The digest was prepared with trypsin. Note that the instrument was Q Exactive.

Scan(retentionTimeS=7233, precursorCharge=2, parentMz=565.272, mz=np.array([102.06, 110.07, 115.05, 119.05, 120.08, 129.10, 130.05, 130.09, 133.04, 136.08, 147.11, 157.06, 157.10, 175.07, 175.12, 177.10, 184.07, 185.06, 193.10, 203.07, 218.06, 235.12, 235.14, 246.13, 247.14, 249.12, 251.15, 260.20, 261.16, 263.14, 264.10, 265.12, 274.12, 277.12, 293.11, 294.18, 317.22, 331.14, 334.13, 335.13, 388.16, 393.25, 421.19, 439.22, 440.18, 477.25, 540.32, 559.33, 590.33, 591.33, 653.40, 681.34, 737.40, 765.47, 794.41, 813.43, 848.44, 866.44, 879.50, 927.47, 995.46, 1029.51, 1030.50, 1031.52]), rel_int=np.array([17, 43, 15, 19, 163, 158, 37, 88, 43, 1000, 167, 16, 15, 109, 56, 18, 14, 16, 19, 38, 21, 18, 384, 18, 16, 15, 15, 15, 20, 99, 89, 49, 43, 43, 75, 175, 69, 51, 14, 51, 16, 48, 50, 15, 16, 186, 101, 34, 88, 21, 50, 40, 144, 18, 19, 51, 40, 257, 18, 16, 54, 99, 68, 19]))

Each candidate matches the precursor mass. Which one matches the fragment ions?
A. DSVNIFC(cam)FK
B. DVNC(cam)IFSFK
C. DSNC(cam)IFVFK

C fits best. The b and y ion matches total 4 for A, 2 for B and 8 for C.

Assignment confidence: 99%
Fragment annotation: y2 (294.18) | y1 (147.11) | Imm-F (120.08) | y1-H2O (129.10) | a2 (175.07) | y4 (540.32) | y1-NH3 (130.09) | y6 (813.43) | y5 (653.40) | C(cam)IF internal (421.19) | y3 (393.25) | Imm-C(cam) (133.04) | b2 (203.07) | y7 (927.47) | NC(cam)I internal (388.16) | b2-H2O (185.06)